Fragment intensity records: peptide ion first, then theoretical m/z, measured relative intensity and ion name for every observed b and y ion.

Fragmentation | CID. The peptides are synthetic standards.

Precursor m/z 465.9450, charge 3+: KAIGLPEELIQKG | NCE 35
157.115 ... 1 <b3(2+)>; 200.139 ... 1 <b2>;
204.134 ... 14 <y2>; 223.142 ... 6 <y4(2+)>;
242.168 ... 5 <b5(2+)>; 279.684 ... 21 <y5(2+)>;
290.694 ... 5 <b6(2+)>; 313.223 ... 9 <b3>;
332.193 ... 36 <y3>; 344.205 ... 7 <y6(2+)>;
355.216 ... 21 <b7(2+)>; 370.245 ... 11 <b4>;
419.737 ... 46 <b8(2+)>; 445.277 ... 81 <y4>;
457.253 ... 48 <y8(2+)>; 476.279 ... 39 <b9(2+)>;
483.329 ... 100 <b5>; 513.795 ... 1 <y9(2+)>;
532.821 ... 34 <b10(2+)>; 542.306 ... 5 <y10(2+)>;
558.361 ... 30 <y5>; 580.382 ... 4 <b6>;
596.850 ... 37 <b11(2+)>; 598.848 ... 4 <y11(2+)>;
634.366 ... 3 <y12(2+)>; 660.898 ... 36 <b12(2+)>;
687.404 ... 16 <y6>; 709.424 ... 15 <b7>;
816.446 ... 4 <y7>; 838.467 ... 31 <b8>;
913.499 ... 1 <y8>; 951.551 ... 12 <b9>;
1026.583 ... 1 <y9>; 1064.635 ... 2 <b10>;
1083.604 ... 1 <y10>; 1192.694 ... 1 <b11>

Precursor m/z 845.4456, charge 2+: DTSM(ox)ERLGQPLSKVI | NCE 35
304.114 ... 1 <b3>; 359.265 ... 3 <y3>;
421.261 ... 1 <y8(2+)>; 425.192 ... 1 <b7(2+)>;
446.297 ... 3 <y4>; 451.149 ... 1 <b4>;
477.803 ... 1 <y9(2+)>; 517.732 ... 1 <b9(2+)>;
555.853 ... 1 <y10(2+)>; 559.381 ... 1 <y5>;
566.259 ... 2 <b10(2+)>; 580.192 ... 1 <b5>;
620.375 ... 1 <y11(2+)>; 622.801 ... 4 <b11(2+)>;
656.434 ... 20 <y6>; 666.317 ... 7 <b12(2+)>;
693.892 ... 1 <y12(2+)>; 730.364 ... 8 <b13(2+)>;
736.293 ... 5 <b6>; 737.408 ... 5 <y13(2+)>;
779.898 ... 100 <b14(2+)>; 784.493 ... 1 <y7>;
787.932 ... 40 <y14(2+)>; 849.377 ... 2 <b7>;
906.399 ... 4 <b8>; 954.598 ... 2 <y9>;
1034.457 ... 62 <b9>; 1110.699 ... 4 <y10>;
1131.510 ... 1 <b10>; 1239.742 ... 1 <y11>;
1244.594 ... 23 <b11>; 1331.626 ... 15 <b12>;
1386.777 ... 1 <y12>; 1459.721 ... 3 <b13>;
1473.809 ... 1 <y13>; 1558.789 ... 1 <b14>

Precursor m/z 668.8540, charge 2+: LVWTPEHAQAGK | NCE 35
204.134 ... 1 <y2>; 213.160 ... 3 <b2>;
275.171 ... 2 <y3>; 306.167 ... 1 <y6(2+)>;
399.239 ... 6 <b3>; 403.230 ... 2 <y4>;
419.214 ... 17 <y8(2+)>; 432.224 ... 1 <b7(2+)>;
467.743 ... 1 <b8(2+)>; 469.738 ... 6 <y9(2+)>;
474.267 ... 4 <y5>; 500.287 ... 17 <b4>;
562.778 ... 72 <y10(2+)>; 567.291 ... 1 <b10(2+)>;
595.801 ... 3 <b11(2+)>; 597.340 ... 1 <b5>;
611.326 ... 5 <y6>; 612.312 ... 6 <y11(2+)>;
726.382 ... 1 <b6>; 740.369 ... 2 <y7>;
837.421 ... 100 <y8>; 863.441 ... 3 <b7>;
934.478 ... 3 <b8>; 938.469 ... 31 <y9>;
1062.537 ... 4 <b9>; 1124.548 ... 23 <y10>;
1133.574 ... 5 <b10>; 1190.595 ... 2 <b11>;
1223.617 ... 1 <y11>

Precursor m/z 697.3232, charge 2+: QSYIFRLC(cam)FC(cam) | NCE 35
216.098 ... 4 <b2>; 326.117 ... 55 <y2>;
378.170 ... 1 <y5(2+)>; 379.161 ... 19 <b3>;
398.211 ... 1 <b6(2+)>; 451.704 ... 2 <y6(2+)>;
486.148 ... 35 <y3>; 492.245 ... 13 <b4>;
508.246 ... 11 <y7(2+)>; 534.768 ... 4 <b8(2+)>;
589.778 ... 10 <y8(2+)>; 599.232 ... 39 <y4>;
608.303 ... 27 <b9(2+)>; 633.294 ... 7 <y9(2+)>;
639.314 ... 12 <b5>; 755.333 ... 56 <y5>;
795.415 ... 17 <b6>; 902.401 ... 100 <y6>;
908.499 ... 23 <b7>; 1015.485 ... 37 <y7>;
1068.530 ... 38 <b8>; 1178.549 ... 16 <y8>;
1215.598 ... 29 <b9>; 1265.581 ... 3 <y9>

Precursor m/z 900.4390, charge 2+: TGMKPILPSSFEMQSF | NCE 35
253.118 ... 1 <y2>; 290.117 ... 1 <b3>;
381.177 ... 2 <y3>; 418.212 ... 3 <b4>;
419.746 ... 1 <b8(2+)>; 463.262 ... 1 <b9(2+)>;
506.778 ... 1 <b10(2+)>; 512.217 ... 3 <y4>;
515.265 ... 1 <b5>; 580.313 ... 1 <b11(2+)>;
628.349 ... 15 <b6>; 641.260 ... 2 <y5>;
644.834 ... 6 <b12(2+)>; 710.354 ... 7 <b13(2+)>;
741.433 ... 100 <b7>; 755.884 ... 5 <y13(2+)>;
774.383 ... 18 <b14(2+)>; 788.328 ... 3 <y6>;
817.899 ... 29 <b15(2+)>; 821.404 ... 5 <y14(2+)>;
838.486 ... 4 <b8>; 849.915 ... 2 <y15(2+)>;
875.360 ... 2 <y7>; 925.518 ... 5 <b9>;
962.392 ... 2 <y8>; 1012.550 ... 6 <b10>;
1059.445 ... 75 <y9>; 1159.618 ... 8 <b11>;
1172.529 ... 15 <y10>; 1285.613 ... 1 <y11>;
1288.661 ... 13 <b12>; 1382.666 ... 12 <y12>;
1419.701 ... 13 <b13>; 1510.761 ... 1 <y13>;
1547.760 ... 3 <b14>; 1634.792 ... 1 <b15>

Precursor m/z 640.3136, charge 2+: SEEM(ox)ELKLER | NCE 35
217.082 ... 3 <b2>; 304.162 ... 10 <y2>;
329.716 ... 1 <y5(2+)>; 346.124 ... 5 <b3>;
394.237 ... 3 <y6(2+)>; 417.246 ... 24 <y3>;
432.194 ... 1 <b7(2+)>; 467.755 ... 15 <y7(2+)>;
493.160 ... 4 <b4>; 532.276 ... 26 <y8(2+)>;
545.341 ... 10 <y4>; 596.798 ... 7 <y9(2+)>;
622.202 ... 100 <b5>; 658.425 ... 12 <y5>;
735.287 ... 5 <b6>; 787.467 ... 12 <y6>;
863.382 ... 2 <b7>; 934.503 ... 8 <y7>;
976.466 ... 7 <b8>; 1063.545 ... 5 <y8>;
1105.508 ... 13 <b9>

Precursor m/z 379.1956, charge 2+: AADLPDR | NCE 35
143.081 ... 27 <b2>; 175.119 ... 5 <y1>;
250.645 ... 1 <y4(2+)>; 258.108 ... 25 <b3>;
290.146 ... 1 <y2>; 308.158 ... 4 <y5(2+)>;
371.193 ... 48 <b4>; 387.199 ... 89 <y3>;
468.245 ... 1 <b5>; 500.283 ... 20 <y4>;
583.272 ... 1 <b6>; 615.310 ... 100 <y5>;
686.347 ... 3 <y6>

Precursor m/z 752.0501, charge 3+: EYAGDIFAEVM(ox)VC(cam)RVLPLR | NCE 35
288.203 ... 2 <y2>; 293.113 ... 1 <b2>;
299.208 ... 1 <y5(2+)>; 364.150 ... 1 <b3>;
377.258 ... 1 <y6(2+)>; 385.256 ... 4 <y3>;
421.172 ... 2 <b4>; 457.274 ... 4 <y7(2+)>;
498.340 ... 4 <y4>; 506.808 ... 4 <y8(2+)>;
536.199 ... 2 <b5>; 580.326 ... 9 <y9(2+)>;
597.408 ... 3 <y5>; 629.860 ... 14 <y10(2+)>;
649.283 ... 4 <b6>; 694.381 ... 19 <y11(2+)>;
729.900 ... 53 <y12(2+)>; 796.351 ... 2 <b7>;
803.434 ... 100 <y13(2+)>; 829.371 ... 1 <b14(2+)>;
859.976 ... 29 <y14(2+)>; 867.388 ... 1 <b8>;
878.905 ... 2 <b15(2+)>; 913.540 ... 11 <y7>;
917.489 ... 9 <y15(2+)>; 935.447 ... 2 <b16(2+)>;
946.000 ... 19 <y16(2+)>; 981.519 ... 22 <y17(2+)>;
983.974 ... 2 <b17(2+)>; 996.431 ... 2 <b9>;
1012.608 ... 3 <y8>; 1040.516 ... 2 <b18(2+)>;
1095.499 ... 1 <b10>; 1159.644 ... 1 <y9>;
1242.535 ... 1 <b11>; 1258.712 ... 1 <y10>;
1341.603 ... 1 <b12>; 1387.755 ... 1 <y11>;
1458.792 ... 1 <y12>

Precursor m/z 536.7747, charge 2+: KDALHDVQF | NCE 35
166.086 ... 4 <y1>; 244.129 ... 4 <b2>;
283.158 ... 2 <b5(2+)>; 294.145 ... 10 <y2>;
315.166 ... 2 <b3>; 323.153 ... 1 <y5(2+)>;
340.672 ... 2 <b6(2+)>; 390.206 ... 6 <b7(2+)>;
393.213 ... 4 <y3>; 415.214 ... 1 <y7(2+)>;
428.250 ... 8 <b4>; 454.235 ... 100 <b8(2+)>;
565.309 ... 13 <b5>; 645.299 ... 15 <y5>;
680.336 ... 10 <b6>; 758.383 ... 3 <y6>;
779.405 ... 32 <b7>; 829.420 ... 4 <y7>;
907.463 ... 7 <b8>; 944.447 ... 6 <y8>

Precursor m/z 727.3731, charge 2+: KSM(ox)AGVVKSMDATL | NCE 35
216.134 ... 2 <b2>; 233.150 ... 4 <y2>;
304.187 ... 2 <y3>; 345.186 ... 4 <b7(2+)>;
363.170 ... 8 <b3>; 383.194 ... 4 <y7(2+)>;
409.234 ... 2 <b8(2+)>; 419.214 ... 4 <y4>;
432.728 ... 1 <y8(2+)>; 434.207 ... 12 <b4>;
482.263 ... 4 <y9(2+)>; 491.228 ... 7 <b5>;
518.270 ... 7 <b10(2+)>; 546.292 ... 4 <y11(2+)>;
550.254 ... 7 <y5>; 575.783 ... 79 <b11(2+)>;
590.297 ... 48 <b6>; 611.302 ... 35 <b12(2+)>;
637.286 ... 10 <y6>; 661.826 ... 100 <b13(2+)>;
663.326 ... 20 <y13(2+)>; 689.365 ... 80 <b7>;
765.381 ... 47 <y7>; 817.460 ... 33 <b8>;
864.450 ... 36 <y8>; 904.492 ... 10 <b9>;
963.518 ... 7 <y9>; 1020.539 ... 19 <y10>;
1035.533 ... 15 <b10>; 1091.577 ... 14 <y11>;
1150.559 ... 13 <b11>; 1221.597 ... 8 <b12>;
1238.612 ... 11 <y12>; 1322.644 ... 1 <b13>;
1325.644 ... 28 <y13>

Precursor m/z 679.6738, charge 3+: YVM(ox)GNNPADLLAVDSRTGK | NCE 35
204.134 ... 1 <y2>; 231.145 ... 1 <y4(2+)>;
263.139 ... 5 <b2>; 274.661 ... 1 <y5(2+)>;
305.182 ... 1 <y3>; 332.175 ... 1 <y6(2+)>;
381.709 ... 1 <y7(2+)>; 410.174 ... 7 <b3>;
417.227 ... 1 <y8(2+)>; 461.283 ... 1 <y4>;
467.196 ... 1 <b4>; 473.769 ... 1 <y9(2+)>;
530.311 ... 2 <y10(2+)>; 548.315 ... 3 <y5>;
581.239 ... 4 <b5>; 587.825 ... 2 <y11(2+)>;
623.344 ... 5 <y12(2+)>; 663.342 ... 4 <y6>;
671.870 ... 12 <y13(2+)>; 695.282 ... 1 <b6>;
728.891 ... 8 <y14(2+)>; 762.410 ... 2 <y7>;
785.913 ... 7 <y15(2+)>; 792.334 ... 3 <b7>;
814.424 ... 53 <y16(2+)>; 833.448 ... 3 <y8>;
863.372 ... 1 <b8>; 887.941 ... 100 <y17(2+)>;
917.444 ... 1 <b17(2+)>; 937.475 ... 2 <y18(2+)>;
945.954 ... 1 <b18(2+)>; 946.532 ... 1 <y9>;
978.399 ... 1 <b9>; 1059.616 ... 1 <y10>;
1091.483 ... 1 <b10>; 1174.643 ... 1 <y11>;
1204.567 ... 1 <b11>; 1245.680 ... 1 <y12>;
1275.604 ... 1 <b12>; 1374.672 ... 1 <b13>;
1489.699 ... 1 <b14>

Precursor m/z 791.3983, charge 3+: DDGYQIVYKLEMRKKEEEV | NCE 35
231.061 ... 3 <b2>; 247.129 ... 1 <y2>;
288.083 ... 8 <b3>; 317.158 ... 1 <y5(2+)>;
376.171 ... 1 <y3>; 381.206 ... 3 <y6(2+)>;
451.146 ... 7 <b4>; 459.256 ... 2 <y7(2+)>;
505.214 ... 2 <y4>; 524.776 ... 20 <y8(2+)>;
579.205 ... 8 <b5>; 589.298 ... 5 <y9(2+)>;
598.303 ... 4 <b10(2+)>; 633.309 ... 11 <y5>;
645.840 ... 24 <y10(2+)>; 692.289 ... 22 <b6>;
709.887 ... 22 <y11(2+)>; 728.345 ... 8 <b12(2+)>;
761.404 ... 16 <y6>; 806.395 ... 4 <b13(2+)>;
840.953 ... 85 <y13(2+)>; 897.495 ... 80 <y14(2+)>;
917.505 ... 7 <y7>; 934.490 ... 23 <b15(2+)>;
954.420 ... 9 <b8>; 961.524 ... 100 <y15(2+)>;
1043.056 ... 20 <y16(2+)>; 1048.546 ... 10 <y8>;
1063.533 ... 26 <b17(2+)>; 1071.567 ... 57 <y17(2+)>;
1082.515 ... 4 <b9>; 1177.588 ... 5 <y9>;
1195.599 ... 3 <b10>; 1290.672 ... 6 <y10>;
1324.642 ... 4 <b11>; 1418.767 ... 1 <y11>;
1581.830 ... 1 <y12>; 1680.899 ... 1 <y13>;
1739.879 ... 1 <b14>

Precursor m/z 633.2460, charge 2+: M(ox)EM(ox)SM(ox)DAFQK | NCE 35
275.171 ... 26 <y2>; 277.085 ... 27 <b2>;
378.173 ... 1 <y6(2+)>; 421.689 ... 2 <y7(2+)>;
422.240 ... 71 <y3>; 424.121 ... 36 <b3>;
493.277 ... 65 <y4>; 495.207 ... 18 <y8(2+)>;
511.153 ... 7 <b4>; 559.728 ... 11 <y9(2+)>;
608.304 ... 53 <y5>; 658.188 ... 10 <b5>;
755.339 ... 29 <y6>; 773.215 ... 43 <b6>;
842.371 ... 100 <y7>; 844.252 ... 41 <b7>;
989.407 ... 87 <y8>; 991.321 ... 45 <b8>;
1118.449 ... 9 <y9>; 1119.379 ... 57 <b9>